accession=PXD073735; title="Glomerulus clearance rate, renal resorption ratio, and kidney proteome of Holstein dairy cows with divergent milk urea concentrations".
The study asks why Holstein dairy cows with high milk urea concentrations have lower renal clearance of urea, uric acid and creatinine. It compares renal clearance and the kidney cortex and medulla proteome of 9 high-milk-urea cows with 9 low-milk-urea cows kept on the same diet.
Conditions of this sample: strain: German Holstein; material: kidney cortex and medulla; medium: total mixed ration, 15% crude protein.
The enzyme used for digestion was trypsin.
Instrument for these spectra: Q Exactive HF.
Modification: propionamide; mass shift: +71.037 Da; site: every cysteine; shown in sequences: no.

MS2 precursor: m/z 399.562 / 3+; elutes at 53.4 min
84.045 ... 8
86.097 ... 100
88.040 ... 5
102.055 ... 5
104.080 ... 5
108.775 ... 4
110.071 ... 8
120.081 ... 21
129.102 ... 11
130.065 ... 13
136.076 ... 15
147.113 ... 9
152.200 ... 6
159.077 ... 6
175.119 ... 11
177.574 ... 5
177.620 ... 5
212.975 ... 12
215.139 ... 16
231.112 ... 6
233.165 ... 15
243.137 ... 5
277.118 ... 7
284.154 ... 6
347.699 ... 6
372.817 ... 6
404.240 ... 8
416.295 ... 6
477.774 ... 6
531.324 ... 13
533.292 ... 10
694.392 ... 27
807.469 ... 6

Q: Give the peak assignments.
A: 175.119 is y1, 416.295 is y3, 531.324 is y4, 694.392 is y5, 347.699 is y5(2+), 807.469 is y6, 404.240 is y6(2+), 477.774 is y7(2+), 243.137 is b2, 533.292 is y8-18(2+), 215.139 is a2, 277.118 is internal EF, 84.045 is Imm-E-18, 86.097 is Imm-L/I, 88.040 is Imm-D, 102.055 is Imm-E, 120.081 is Imm-F, 136.076 is Imm-Y

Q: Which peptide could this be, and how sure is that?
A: LEFLYDKLR
Conf.: near certain, 99%